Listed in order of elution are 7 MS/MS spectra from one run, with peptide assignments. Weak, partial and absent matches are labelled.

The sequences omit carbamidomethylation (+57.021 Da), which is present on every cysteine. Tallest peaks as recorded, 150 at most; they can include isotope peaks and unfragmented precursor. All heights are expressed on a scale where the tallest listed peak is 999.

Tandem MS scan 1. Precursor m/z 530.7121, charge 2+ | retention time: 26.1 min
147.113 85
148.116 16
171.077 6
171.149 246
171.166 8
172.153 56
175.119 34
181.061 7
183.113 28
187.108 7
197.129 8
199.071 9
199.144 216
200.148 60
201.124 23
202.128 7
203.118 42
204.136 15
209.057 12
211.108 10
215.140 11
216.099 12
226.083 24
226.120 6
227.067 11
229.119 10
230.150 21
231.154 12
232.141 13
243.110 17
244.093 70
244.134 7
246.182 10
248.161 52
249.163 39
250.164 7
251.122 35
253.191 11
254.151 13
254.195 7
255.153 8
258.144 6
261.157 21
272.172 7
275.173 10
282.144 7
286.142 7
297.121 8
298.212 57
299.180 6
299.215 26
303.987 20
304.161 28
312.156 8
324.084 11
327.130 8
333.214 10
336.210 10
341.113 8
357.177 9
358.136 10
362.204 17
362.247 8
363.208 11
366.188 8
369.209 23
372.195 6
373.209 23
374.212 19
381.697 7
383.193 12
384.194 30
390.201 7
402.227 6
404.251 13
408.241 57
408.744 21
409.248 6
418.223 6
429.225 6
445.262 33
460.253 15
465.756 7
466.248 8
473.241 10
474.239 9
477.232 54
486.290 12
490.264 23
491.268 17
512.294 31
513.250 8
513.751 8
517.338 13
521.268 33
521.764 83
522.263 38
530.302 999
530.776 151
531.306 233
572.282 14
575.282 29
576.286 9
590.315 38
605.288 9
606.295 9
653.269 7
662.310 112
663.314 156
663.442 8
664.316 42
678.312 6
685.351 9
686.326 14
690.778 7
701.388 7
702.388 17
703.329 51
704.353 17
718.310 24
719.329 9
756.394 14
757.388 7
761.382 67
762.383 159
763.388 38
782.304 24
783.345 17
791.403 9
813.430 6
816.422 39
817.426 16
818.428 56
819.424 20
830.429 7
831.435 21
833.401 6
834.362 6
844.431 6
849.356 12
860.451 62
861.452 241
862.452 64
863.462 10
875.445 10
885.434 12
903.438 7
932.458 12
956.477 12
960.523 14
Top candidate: not identified
Several fragments fit a peptide of similar m/z: VVVVGDQSAGK/2 at m/z 529.80, with y1 147.113 | b2 199.144 | y2 204.136 | y3 275.173 | b3 298.212 | y4 362.204 | y5 490.264 | y6 605.288 | y7 662.310 | y8 761.382 | y9 860.451

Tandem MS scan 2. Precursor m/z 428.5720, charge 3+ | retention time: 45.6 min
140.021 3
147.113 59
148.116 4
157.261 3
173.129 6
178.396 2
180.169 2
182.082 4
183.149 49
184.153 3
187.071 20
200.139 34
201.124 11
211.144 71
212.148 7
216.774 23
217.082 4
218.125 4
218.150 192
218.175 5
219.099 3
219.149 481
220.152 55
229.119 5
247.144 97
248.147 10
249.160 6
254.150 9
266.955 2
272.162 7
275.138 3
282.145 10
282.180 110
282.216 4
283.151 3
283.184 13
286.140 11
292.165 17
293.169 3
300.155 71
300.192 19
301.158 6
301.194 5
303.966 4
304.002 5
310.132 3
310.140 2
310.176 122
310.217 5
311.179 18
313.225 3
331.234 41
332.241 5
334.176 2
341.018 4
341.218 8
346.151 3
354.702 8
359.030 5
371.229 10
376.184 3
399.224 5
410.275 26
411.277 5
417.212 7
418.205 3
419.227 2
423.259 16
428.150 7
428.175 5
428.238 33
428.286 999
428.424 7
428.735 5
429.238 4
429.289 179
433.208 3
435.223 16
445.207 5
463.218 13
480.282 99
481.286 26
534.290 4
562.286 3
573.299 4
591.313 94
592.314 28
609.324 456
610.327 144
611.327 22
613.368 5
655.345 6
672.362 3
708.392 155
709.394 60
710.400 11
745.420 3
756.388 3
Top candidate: no peptide assigned
Several fragments fit a peptide of similar m/z: FVEGLYK/2 at m/z 428.23, with y1 147.113 | b2 247.144 | y2 310.176 | b3 376.184 | y3 423.259 | b4 433.208 | y4 480.282 | y5 609.324 | y6 708.392

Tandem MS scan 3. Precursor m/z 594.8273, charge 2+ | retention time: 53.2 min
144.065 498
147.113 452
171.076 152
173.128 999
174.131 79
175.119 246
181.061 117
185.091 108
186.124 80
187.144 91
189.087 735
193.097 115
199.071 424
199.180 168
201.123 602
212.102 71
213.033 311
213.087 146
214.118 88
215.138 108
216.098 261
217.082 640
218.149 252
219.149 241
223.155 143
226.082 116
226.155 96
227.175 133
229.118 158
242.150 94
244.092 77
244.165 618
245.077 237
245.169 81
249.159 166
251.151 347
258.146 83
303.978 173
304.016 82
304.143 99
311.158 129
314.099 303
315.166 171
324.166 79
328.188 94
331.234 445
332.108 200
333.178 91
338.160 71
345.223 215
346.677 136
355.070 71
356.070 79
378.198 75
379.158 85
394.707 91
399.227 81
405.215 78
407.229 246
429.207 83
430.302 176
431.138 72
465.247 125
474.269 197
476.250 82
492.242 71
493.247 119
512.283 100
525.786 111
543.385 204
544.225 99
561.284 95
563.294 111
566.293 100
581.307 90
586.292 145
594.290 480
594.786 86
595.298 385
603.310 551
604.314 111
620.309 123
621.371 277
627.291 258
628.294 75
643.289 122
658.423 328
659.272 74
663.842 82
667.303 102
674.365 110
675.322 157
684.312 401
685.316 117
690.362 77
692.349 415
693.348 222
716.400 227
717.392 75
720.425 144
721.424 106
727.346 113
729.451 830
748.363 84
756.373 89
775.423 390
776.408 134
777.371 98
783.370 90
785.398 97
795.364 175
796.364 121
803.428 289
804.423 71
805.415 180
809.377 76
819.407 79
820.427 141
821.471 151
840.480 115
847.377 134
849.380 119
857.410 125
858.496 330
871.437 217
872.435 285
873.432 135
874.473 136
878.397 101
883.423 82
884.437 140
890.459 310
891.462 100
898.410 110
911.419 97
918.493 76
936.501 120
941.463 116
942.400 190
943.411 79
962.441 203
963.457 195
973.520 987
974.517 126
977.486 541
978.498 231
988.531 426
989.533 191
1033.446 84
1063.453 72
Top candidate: SIKADDEVIAK - 0.70
Annotation: y1 147.113 | y2 218.149 | y3 331.234 | y4 430.302 | y6 674.365 | y9 988.531 | b2 201.123 | b5^2 258.146 | a2 173.128 | a2 M+1 174.131 | y9 M+1 989.533
Likely interfering peptide: M(ox)RPPEGYDTVTLYPK/3 at m/z 594.96, with y2 244.165 | b2 304.143 | y3 407.229 | b5 627.291 | b6 684.312 | y6 720.425 | y7 821.471 | b7 847.377 | y8 936.501 | b9 1063.453

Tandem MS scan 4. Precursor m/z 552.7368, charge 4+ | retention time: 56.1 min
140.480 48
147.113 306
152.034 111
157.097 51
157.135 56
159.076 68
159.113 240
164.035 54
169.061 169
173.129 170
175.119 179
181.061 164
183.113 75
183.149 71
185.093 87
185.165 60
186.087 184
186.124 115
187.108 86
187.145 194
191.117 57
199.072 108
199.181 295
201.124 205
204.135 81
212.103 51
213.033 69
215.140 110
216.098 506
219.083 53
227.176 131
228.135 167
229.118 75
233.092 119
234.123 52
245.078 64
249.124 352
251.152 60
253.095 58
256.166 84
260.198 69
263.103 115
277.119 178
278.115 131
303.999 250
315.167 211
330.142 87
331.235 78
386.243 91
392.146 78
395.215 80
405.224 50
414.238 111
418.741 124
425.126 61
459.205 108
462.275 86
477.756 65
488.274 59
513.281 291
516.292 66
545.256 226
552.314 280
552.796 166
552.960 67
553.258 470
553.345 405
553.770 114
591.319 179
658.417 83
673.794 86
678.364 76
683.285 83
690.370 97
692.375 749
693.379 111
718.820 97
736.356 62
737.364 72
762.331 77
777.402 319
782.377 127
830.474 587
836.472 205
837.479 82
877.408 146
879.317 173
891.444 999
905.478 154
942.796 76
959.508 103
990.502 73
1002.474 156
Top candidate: unknown

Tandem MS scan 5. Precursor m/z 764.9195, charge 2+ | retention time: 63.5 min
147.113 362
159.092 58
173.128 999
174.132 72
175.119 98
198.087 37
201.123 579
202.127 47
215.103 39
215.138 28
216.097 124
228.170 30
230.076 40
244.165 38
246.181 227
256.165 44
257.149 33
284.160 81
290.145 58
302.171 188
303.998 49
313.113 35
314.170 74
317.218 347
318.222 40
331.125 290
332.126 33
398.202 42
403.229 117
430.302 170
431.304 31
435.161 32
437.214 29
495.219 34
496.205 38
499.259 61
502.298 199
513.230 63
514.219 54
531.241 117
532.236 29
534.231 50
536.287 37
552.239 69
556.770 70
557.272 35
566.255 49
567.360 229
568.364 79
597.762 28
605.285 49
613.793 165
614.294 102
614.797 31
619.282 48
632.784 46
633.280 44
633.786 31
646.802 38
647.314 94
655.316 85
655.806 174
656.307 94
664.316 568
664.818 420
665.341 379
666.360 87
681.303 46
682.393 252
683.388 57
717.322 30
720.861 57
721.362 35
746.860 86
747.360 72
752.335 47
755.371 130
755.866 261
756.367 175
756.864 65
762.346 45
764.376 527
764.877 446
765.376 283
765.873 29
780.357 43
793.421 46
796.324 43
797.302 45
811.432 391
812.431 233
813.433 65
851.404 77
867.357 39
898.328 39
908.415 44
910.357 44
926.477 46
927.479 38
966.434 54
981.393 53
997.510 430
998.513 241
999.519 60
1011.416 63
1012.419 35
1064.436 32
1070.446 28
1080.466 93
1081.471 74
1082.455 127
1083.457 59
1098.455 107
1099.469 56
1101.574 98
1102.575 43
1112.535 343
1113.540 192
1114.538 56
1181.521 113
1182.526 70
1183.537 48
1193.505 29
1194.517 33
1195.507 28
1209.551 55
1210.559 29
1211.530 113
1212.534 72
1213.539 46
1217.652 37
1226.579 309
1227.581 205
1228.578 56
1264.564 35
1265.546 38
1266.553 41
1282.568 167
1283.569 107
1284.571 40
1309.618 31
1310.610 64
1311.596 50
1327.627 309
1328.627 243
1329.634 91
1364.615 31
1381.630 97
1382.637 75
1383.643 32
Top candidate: no reliable match
Several fragments fit a peptide of similar m/z: EGEHVIDQGDDGDNFYVIDR/3 at m/z 765.01, with y1 175.119 | y2 290.145 | y3 403.229 | y4 502.298 | b5 552.239 | b7 780.357 | y6 812.431 | b8 908.415 | y7 926.477 | b10 1080.466

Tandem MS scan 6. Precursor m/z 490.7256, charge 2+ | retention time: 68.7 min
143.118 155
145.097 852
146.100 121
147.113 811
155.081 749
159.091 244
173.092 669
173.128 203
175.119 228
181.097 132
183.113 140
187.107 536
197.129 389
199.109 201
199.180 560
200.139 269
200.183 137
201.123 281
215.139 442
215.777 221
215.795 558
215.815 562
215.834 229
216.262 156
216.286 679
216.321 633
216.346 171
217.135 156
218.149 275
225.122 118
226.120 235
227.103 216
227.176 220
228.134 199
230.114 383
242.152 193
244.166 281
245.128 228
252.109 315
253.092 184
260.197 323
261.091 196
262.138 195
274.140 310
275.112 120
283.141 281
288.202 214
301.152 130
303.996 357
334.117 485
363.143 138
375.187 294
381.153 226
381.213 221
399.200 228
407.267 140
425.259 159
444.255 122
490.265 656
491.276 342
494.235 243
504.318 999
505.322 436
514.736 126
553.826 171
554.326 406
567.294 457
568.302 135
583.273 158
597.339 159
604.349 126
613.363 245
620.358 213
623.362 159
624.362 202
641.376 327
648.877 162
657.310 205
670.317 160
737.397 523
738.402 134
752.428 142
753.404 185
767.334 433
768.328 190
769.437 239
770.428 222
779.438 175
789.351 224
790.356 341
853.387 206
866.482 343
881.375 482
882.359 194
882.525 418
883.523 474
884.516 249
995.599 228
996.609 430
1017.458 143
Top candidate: not identified
Several fragments fit a peptide of similar m/z: ATATQLLQHPFIK/3 at m/z 489.95, with y1 147.113 | b2 173.092 | y2 260.197 | y3 407.267 | y4 504.318 | y5 641.376 | y6 769.437 | y7 882.525 | y8 995.599

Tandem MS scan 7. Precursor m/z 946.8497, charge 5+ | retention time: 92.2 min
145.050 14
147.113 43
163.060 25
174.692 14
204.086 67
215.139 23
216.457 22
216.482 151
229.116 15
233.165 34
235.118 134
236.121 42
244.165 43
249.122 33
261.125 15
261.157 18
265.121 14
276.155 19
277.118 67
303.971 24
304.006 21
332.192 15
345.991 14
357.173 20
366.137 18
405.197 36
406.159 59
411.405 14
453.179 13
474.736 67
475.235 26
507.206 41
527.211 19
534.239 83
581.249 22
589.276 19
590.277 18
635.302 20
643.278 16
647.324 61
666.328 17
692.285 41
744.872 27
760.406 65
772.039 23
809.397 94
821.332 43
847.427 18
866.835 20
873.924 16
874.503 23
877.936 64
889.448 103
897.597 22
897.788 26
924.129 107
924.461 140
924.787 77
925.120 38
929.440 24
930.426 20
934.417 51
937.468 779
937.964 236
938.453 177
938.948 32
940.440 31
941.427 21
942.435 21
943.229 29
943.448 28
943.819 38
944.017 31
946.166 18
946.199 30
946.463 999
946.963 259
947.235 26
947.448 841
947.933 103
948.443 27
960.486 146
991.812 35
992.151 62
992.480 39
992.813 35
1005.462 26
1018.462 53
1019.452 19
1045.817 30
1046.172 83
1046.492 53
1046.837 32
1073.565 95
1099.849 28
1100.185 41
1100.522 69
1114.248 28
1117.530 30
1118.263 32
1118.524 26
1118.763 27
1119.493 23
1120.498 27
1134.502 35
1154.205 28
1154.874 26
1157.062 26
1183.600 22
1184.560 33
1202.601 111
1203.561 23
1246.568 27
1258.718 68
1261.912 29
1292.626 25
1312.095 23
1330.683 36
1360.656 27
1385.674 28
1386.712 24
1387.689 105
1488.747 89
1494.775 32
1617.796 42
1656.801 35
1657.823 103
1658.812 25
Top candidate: no reliable match
Several fragments fit a peptide of similar m/z: FEETGQELAELLEEEK/2 at m/z 947.46, with y1 147.113 | y2 276.155 | b2 277.118 | y3 405.197 | b3 406.159 | b4 507.206 | y4 534.239 | y5 647.324 | b6 692.285 | y6 760.406 | b7 821.332 | y7 889.448 | b8 934.417 | y8 960.486 | y9 1073.565 | b10 1134.502 | b12 1360.656 | y12 1387.689 | y13 1488.747

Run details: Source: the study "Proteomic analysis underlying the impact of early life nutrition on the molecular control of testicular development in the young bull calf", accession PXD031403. Sample: Bos taurus. The digestion used trypsin. Fragmentation by HCD; spectra measured on Q Exactive.